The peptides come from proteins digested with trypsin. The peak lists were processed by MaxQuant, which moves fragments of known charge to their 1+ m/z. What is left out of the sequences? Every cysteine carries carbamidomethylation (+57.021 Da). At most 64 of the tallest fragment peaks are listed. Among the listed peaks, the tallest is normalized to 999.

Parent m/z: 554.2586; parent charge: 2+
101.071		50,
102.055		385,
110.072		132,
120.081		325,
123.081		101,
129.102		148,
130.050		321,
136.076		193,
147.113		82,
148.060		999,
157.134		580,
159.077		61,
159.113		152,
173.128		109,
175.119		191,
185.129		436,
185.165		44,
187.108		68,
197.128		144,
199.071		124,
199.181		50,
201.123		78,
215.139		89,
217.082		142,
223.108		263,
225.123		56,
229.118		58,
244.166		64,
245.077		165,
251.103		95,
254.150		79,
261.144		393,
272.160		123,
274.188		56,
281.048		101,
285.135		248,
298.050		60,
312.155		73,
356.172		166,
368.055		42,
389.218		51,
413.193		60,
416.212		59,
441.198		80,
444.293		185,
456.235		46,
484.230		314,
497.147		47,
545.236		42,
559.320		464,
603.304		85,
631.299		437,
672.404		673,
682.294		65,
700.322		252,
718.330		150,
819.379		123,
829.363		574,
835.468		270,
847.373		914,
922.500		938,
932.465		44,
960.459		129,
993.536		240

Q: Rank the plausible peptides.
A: FHAGAFSEIE
ID confidence: secure, 99%
Other candidates: -

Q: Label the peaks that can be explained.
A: 148.060 -> y1, 261.144 -> y2, 285.135 -> b2, 356.172 -> b3, 413.193 -> b4, 484.230 -> b5, 631.299 -> b6, 718.330 -> b7, 847.373 -> b8, 960.459 -> b9, 130.050 -> y1-H2O, 700.322 -> b7-H2O, 829.363 -> b8-H2O, 456.235 -> a5, 603.304 -> a6, 819.379 -> a8, 932.465 -> a9, 199.071 -> internal-SE-H2O, 217.082 -> internal-SE, 102.055 -> imm. E, 110.072 -> imm. H, 120.081 -> imm. F

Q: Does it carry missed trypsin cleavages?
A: Missed cleavages: none.

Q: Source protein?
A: FAD synthase (LOC104212949, A0A1U7VFK0, Nicotiana sylvestris), residues 504 to 513 (other genes whose proteins hold it: 2).

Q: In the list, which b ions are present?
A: b2, b3, b4, b5, b6, b7, b8 and b9.